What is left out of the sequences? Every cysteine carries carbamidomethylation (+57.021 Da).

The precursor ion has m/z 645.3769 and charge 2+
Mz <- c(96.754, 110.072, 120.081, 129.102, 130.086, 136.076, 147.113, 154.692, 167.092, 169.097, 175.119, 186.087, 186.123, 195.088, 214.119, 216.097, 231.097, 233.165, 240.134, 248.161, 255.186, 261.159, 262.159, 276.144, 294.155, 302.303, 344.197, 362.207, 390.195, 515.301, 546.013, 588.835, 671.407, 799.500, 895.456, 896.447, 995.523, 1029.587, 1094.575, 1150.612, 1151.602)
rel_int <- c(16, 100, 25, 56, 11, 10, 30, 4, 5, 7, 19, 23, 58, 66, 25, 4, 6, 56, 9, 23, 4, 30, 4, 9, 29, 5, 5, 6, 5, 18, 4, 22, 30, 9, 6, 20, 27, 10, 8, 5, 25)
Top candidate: IFTEKPINVTK 99%
Modified residues: none
Precursor mass error: +0.1 ppm
Explained intensity: 40%
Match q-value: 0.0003
Protein: Calpain catalytic domain-containing protein (TRIADDRAFT_21543, B3RNL8)
Residues: 474-484
Order not fixed by the main ion series: P6-V9
Annotation: y1 147.113 | y2 248.161 | y6 671.407 | y7 799.500 | y9 1029.587 | y9^2 515.301 | y10^2 588.835 | b2 261.159 | b3 362.207 | y1-H2O 129.102 | y1-NH3 130.086 | b3-H2O 344.197 | a2 233.165 | imm(F) 120.081

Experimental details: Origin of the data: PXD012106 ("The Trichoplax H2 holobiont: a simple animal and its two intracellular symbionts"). Biological source: Trichoplax sp. H2. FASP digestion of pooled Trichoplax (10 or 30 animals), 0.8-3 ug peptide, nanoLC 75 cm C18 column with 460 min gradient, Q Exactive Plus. Sample conditions: material: whole animals. Protein digestion was performed with trypsin. Fragmentation | HCD.